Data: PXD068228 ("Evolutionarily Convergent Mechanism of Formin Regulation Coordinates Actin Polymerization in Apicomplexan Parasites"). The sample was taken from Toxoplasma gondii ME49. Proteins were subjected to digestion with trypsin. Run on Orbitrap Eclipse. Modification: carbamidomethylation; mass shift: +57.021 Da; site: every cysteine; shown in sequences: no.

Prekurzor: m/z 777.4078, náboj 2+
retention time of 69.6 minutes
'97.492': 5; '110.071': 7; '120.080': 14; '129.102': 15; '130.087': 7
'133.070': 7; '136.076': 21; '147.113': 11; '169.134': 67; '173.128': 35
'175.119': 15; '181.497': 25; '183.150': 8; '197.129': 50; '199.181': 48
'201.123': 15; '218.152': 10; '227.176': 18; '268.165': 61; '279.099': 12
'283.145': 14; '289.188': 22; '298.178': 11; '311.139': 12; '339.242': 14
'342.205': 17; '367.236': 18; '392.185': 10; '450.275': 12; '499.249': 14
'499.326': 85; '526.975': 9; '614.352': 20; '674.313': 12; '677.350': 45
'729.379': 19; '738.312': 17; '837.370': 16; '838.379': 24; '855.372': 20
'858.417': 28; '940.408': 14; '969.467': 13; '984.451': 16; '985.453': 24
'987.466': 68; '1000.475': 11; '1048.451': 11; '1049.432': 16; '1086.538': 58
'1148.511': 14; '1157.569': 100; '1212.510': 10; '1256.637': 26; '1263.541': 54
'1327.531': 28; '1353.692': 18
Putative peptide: SLPVAVEEDDPIAAK
Estimated probability: 0.99
PTMs: none
Elemental formula: C68H112N16O25
Calculated mass: 1552.7985 Da
Precursor error: +1.7 ppm
Share of listed intensity explained: 59%
Bond coverage: 12 of 14
Protein match: PP2C, putative (TGME49_281580, S8GP58)
Order not fixed by the main ion series: S1-L2, P11-I12
Peak identities: 147.113 (y1); 218.152 (y2); 289.188 (y3); 499.326 (y5); 614.352 (y6); 729.379 (y7); 858.417 (y8); 987.466 (y9); 1086.538 (y10); 1157.569 (y11); 1256.637 (y12); 1353.692 (y13); 677.350 (y13++); 201.123 (b2); 298.178 (b3); 129.102 (y1-H2O); 130.087 (y1-NH3); 969.467 (y9-H2O); 450.275 (b5-H2O); 173.128 (a2); 169.134 (internal PV-CO); 197.129 (internal PV); 268.165 (internal PVA); 367.236 (internal PVAV)